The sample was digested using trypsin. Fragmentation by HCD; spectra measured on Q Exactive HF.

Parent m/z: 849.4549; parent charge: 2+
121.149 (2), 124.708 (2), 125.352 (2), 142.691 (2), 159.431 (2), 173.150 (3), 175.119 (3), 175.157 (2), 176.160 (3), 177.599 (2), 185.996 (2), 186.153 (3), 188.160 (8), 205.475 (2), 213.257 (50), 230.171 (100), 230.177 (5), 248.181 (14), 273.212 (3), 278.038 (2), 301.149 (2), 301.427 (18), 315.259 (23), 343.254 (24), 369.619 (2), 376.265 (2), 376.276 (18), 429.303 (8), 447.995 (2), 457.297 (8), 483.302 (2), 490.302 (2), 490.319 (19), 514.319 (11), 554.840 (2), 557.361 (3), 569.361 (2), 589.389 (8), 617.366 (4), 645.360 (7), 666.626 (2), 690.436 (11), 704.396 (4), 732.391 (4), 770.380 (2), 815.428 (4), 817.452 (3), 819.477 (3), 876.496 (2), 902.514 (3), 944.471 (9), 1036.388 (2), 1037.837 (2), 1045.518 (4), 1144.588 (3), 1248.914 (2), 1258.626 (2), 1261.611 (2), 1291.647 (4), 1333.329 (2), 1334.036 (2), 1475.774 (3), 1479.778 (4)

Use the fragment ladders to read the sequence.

The uncharged mass of the precursor at m/z 849.4549 (2+) is 1696.895 Da.

The y ions, taken from the C-terminus, build up from water plus a proton (19.018):
y1 376.276: +357.258 = K(+229.16)
y2 490.319: +114.043 = N
y3 589.389: +99.070 = V
y4 690.436: +101.047 = T
y5 819.477: +129.041 = E
Mass difference, last y ion to MH+: 878.43 = a gap of unknown composition

For the b series, read from the N-terminus and start from a proton (1.007):
b1 343.254: +342.247 = L/I with the terminal +229.16
b2 457.297: +114.043 = N
b3 514.319: +57.022 = G
b4 645.360: +131.041 = M
b5 732.391: +87.031 = S

The complement of y 819.477 lies 147.04 from b 732.391: M(+15.99)

Calculated mass 1696.889 Da; matched peptide [+229.1629]-INGMSM[+15.9949]ETVNK[+229.1629]. Note that the steps do not separate L from I.

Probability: 99%
Peak labels: tag ion 230.171; a(1) 315.259; b(1) 343.254; y(1) 376.276; a(2) 429.303; b(2) 457.297; y(2) 490.319; b(3) 514.319; y(3) 589.389; a(4) 617.366; b(4) 645.360; y(4) 690.436; a(5) 704.396; b(5) 732.391; b(6)-CH4SO 815.428; precursor-CH4SO^2 817.452; y(5) 819.477; y(6)-CH4SO 902.514; b(7)-CH4SO 944.471; b(8)-CH4SO 1045.518; b(9)-CH4SO 1144.588; b(10)-CH4SO 1258.626; y(10)-CH4SO 1291.647